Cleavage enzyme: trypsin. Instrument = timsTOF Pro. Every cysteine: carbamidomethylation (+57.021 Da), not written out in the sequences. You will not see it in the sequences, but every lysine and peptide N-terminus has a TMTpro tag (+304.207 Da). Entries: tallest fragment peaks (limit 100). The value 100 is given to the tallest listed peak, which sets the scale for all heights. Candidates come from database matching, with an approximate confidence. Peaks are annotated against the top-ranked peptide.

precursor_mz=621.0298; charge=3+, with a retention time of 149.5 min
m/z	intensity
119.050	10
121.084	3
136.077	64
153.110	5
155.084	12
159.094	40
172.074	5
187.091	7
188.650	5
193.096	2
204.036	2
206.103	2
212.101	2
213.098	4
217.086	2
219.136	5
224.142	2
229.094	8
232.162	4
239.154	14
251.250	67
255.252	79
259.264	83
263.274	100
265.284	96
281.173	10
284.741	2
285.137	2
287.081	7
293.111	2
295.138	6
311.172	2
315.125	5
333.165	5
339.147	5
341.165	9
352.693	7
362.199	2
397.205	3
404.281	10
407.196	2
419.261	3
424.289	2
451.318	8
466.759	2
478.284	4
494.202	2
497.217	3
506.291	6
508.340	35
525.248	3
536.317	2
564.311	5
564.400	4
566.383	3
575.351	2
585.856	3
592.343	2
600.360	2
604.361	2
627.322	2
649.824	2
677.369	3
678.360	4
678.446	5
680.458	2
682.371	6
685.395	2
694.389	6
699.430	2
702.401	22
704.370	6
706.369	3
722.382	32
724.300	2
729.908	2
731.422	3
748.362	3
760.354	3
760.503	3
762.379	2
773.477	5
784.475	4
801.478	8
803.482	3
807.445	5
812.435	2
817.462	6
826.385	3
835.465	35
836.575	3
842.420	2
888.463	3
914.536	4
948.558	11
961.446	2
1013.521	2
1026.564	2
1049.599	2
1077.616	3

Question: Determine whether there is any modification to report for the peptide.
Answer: No modifications to list.

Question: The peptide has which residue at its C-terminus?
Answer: Lysine (K).

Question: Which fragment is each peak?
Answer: [(451.318, "y1 +K"), (508.340, "y2 +G"), (404.281, "b1 +V"), (564.311, "b2 +C"), (722.382, "b4 +GT"), (835.465, "b5 +L"), (704.370, "b4-H2O"), (536.317, "a2"), (694.389, "a4"), (136.077, "immonium Y")]

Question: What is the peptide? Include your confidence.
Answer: VCGTLLEYLGK, probability 0.99

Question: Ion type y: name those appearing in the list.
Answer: y1 and y2.

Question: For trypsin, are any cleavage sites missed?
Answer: None.